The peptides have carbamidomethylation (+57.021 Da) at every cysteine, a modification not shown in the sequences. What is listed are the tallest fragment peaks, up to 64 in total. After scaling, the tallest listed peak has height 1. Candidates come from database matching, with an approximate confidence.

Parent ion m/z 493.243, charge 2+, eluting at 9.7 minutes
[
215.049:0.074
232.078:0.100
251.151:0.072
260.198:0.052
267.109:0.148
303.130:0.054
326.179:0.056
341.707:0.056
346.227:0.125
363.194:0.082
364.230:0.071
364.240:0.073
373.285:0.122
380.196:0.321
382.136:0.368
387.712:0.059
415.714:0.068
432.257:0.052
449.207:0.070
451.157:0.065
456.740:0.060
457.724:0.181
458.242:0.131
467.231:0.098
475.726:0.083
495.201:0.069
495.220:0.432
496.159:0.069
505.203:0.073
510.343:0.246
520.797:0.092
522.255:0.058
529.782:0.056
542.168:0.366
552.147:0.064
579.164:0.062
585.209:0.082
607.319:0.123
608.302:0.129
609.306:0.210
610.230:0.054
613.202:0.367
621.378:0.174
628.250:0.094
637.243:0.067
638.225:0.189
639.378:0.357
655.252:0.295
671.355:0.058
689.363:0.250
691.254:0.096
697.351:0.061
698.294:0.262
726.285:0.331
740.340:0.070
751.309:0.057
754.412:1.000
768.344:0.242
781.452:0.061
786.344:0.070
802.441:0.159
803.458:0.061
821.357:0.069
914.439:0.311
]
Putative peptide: ACDEHLLK
Conf.: secure, 99%
Mods: only the fixed ones
Chemical formula: C41H68N12O14S
Calculated monoisotopic mass: 984.4699 Da
Explained intensity: 55%
Bonds covered: 6 of 7
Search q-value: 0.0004
Observed mass: 984.471 Da
Stretches of unproven order: L7-K8
Peak annotations: y(6) 754.412 | int(DEHL) 495.220 | int(DEH) 382.136 | b(5) 613.202 | int(CDEH) 542.168 | y(5) 639.378 | b(6) 726.285 | int(EHL) 380.196 | y(7) 914.439 | a(6) 698.294 | y(4) 510.343 | y(7)^2+ 457.724 | y(5)-18 621.378 | y(3) 373.285 | b(2) 232.078 | a(5) 585.209 | y(7)-17^2+ 449.207 | b(7)-18 821.357 | y(2) 260.198

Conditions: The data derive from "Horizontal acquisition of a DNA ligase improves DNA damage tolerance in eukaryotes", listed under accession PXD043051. Sampled organism(s): Adineta vaga. Experimental condition: material: whole animal soluble protein extract. Proteins were digested with trypsin. The experiment used timsTOF Pro as its mass spectrometer.